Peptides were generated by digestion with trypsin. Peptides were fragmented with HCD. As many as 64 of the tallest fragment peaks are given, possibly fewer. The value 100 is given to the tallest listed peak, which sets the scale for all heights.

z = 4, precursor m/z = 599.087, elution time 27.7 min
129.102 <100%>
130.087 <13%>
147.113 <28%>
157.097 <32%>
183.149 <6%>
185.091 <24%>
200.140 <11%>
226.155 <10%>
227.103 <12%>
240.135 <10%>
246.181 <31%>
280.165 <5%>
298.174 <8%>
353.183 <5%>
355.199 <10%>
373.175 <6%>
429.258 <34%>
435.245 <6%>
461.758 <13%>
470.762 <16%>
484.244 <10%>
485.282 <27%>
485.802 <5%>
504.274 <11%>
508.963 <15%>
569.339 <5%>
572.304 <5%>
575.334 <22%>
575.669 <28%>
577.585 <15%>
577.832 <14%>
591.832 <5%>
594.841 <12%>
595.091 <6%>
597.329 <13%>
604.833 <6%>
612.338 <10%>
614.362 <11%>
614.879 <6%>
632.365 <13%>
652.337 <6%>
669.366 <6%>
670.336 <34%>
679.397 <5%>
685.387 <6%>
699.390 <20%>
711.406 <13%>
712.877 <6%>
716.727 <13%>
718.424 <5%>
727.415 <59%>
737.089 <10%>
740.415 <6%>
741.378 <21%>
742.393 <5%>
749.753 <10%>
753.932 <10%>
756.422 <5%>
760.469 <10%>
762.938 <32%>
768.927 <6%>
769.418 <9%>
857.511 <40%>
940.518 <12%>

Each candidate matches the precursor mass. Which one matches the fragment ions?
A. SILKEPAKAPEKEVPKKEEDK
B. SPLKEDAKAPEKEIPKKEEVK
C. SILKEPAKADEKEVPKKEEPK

B fits best.

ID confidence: 99%
Assigned peaks:
129.102: y1-H2O
727.415: y12^2
857.511: y7
670.336: b6
429.258: y7^2
762.938: y13^2
157.097: a2
246.181: y2
147.113: y1
575.669: y15^3 M+1
485.282: y12^3
185.091: b2
575.334: y15^3
741.378: b7
699.390: y18^3
470.762: b9^2
508.963: y13^3
716.727: b19^3
130.087: y1-NH3
632.365: y5
461.758: b9-H2O^2
711.406: int PKKEEV
597.329: int PEKEI
227.103: int PE
594.841: prec-NH3^4
940.518: b9
200.140: int AK
504.274: y4
614.362: y10^2
760.469: y6
612.338: int PKKEE
753.932: y13-H2O^2
484.244: int PEKE
737.089: y19^3
355.199: int PEK
749.753: b20^3
226.155: int PK
298.174: b3
652.337: b6-H2O
595.091: prec-NH3^4 M+1
768.927: b14^2
373.175: int KED
435.245: b8^2
485.802: y8^2
718.424: y12-H2O^2
280.165: b3-H2O